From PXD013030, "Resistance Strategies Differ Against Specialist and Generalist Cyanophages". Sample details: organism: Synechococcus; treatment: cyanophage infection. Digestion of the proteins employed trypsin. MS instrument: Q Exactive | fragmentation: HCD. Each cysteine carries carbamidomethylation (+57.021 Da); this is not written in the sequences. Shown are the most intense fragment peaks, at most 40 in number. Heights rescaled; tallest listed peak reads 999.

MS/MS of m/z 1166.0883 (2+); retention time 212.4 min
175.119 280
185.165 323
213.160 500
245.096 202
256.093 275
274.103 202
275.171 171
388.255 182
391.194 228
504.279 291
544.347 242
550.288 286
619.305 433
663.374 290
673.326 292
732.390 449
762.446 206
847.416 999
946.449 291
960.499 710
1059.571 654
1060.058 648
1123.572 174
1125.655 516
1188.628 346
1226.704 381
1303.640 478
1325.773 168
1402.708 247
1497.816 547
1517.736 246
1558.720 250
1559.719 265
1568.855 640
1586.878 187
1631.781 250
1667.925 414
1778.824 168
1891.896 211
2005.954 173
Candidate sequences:
#1 IVLGGPYNDVDEVLN[Deamidated]LDLSER [0.99]
Formula: C102H163N25O37
Mass error: -0.9 ppm
Explained intensity: 49%
Bonds covered: 15 of 20
Neutral mass: 2330.162 Da
Residues whose order the peaks leave open: I1-V2, P6-Y7, D11-E12, S19-E20
Ions assigned: y1 at 175.119; a2 at 185.165; b2 at 213.160; y3 at 391.194; y4 at 504.279; y5 at 619.305; y6 at 732.390; y7 at 847.416; y16^2 at 946.449; y8 at 960.499; y9 at 1059.571; y11 at 1303.640; y12 at 1402.708; y13 at 1517.736; y14 at 1631.781; y16 at 1891.896; y18 at 2005.954